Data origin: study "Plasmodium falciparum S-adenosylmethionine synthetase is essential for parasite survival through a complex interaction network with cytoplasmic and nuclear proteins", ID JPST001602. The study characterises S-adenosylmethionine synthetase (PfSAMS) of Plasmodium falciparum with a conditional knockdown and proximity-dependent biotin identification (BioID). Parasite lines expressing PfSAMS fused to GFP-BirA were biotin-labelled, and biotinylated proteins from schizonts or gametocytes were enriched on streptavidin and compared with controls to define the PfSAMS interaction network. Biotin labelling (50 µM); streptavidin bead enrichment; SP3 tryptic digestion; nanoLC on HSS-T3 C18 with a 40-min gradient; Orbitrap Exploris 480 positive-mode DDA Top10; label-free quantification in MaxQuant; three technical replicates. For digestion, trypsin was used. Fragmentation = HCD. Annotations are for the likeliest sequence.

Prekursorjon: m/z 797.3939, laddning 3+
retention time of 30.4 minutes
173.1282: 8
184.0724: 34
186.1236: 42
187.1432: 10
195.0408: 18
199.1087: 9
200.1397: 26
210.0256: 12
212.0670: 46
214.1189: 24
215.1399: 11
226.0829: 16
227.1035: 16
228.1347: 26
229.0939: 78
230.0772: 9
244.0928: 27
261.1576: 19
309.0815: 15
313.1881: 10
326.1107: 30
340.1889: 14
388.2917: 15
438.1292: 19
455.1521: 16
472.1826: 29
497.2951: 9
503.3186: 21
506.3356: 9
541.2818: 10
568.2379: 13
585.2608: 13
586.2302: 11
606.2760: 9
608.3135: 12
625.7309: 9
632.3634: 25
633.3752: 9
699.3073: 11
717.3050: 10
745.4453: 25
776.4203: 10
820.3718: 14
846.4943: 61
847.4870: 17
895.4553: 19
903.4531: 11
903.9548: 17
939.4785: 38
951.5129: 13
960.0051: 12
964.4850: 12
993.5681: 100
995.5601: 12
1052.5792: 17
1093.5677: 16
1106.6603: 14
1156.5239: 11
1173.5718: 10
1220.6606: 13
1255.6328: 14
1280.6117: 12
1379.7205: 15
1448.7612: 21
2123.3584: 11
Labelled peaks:
internal TL-CO 187.1432
internal IN-CO 200.1397
b2-NH3 212.0670
internal TL 215.1399
internal NE-H2O 226.0829
internal IN 228.1347
b2 229.0939
internal NE 244.0928
b3-NH3 326.1107
y3 388.2917
b4-NH3 455.1521
b4 472.1826
y4 503.3186
b5-NH3 568.2379
b5 585.2608
y5 632.3634
b6 699.3073
y6 745.4453
y7 846.4943
y15^2 903.4531
y15^2+i 903.9548
y16^2 960.0051
y8 993.5681
y9 1106.6603
y12 1448.7612
Ranked matches: {"NNNEINNENNNIFTLEDLKK": 0.99}
Modified residues: none; Mass error: +3.7 ppm; Explained intensity: 53%; Backbone bonds with an ion: 12 of 19; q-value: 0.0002; Measured neutral mass: 2389.160 Da; Residues the ladder does not order: N3-E4, N7-E8, L18-K20